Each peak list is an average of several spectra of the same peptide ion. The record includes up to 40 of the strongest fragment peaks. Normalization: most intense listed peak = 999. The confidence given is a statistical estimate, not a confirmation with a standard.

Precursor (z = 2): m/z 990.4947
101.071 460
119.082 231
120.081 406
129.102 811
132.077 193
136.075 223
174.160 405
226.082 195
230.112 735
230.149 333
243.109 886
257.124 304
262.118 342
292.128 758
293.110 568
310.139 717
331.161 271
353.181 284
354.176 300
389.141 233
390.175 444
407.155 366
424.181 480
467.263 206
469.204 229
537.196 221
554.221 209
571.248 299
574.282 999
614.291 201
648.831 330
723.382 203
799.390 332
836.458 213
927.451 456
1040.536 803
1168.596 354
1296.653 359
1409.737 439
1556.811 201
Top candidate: TQTKDPQQIQQIFNQY
How sure: secure, 99%
Modified residues: none
Intensity explained: 81%
Annotation:
y2: 310.139
y3: 424.181
y4: 571.248
b2: 230.112
b3: 331.161
b5: 574.282
b7: 799.390
b8: 927.451
b9: 1040.536
b10: 1168.596
b11: 1296.653
b11(2+): 648.831
b12: 1409.737
b13: 1556.811
y2-18: 292.128
y2-17: 293.110
y3-17: 407.155
y4-17: 554.221
TK internal: 230.149
NQ internal: 243.109
QQ internal: 257.124
FN internal: 262.118
PQQ internal: 354.176
FNQ internal: 390.175
PQQI internal: 467.263
DPQQ internal: 469.204
PQQIQQ internal: 723.382
immonium Q: 101.071
immonium F: 120.081
immonium Y: 136.075

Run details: Material from Escherichia coli was analysed. Fragmented by HCD.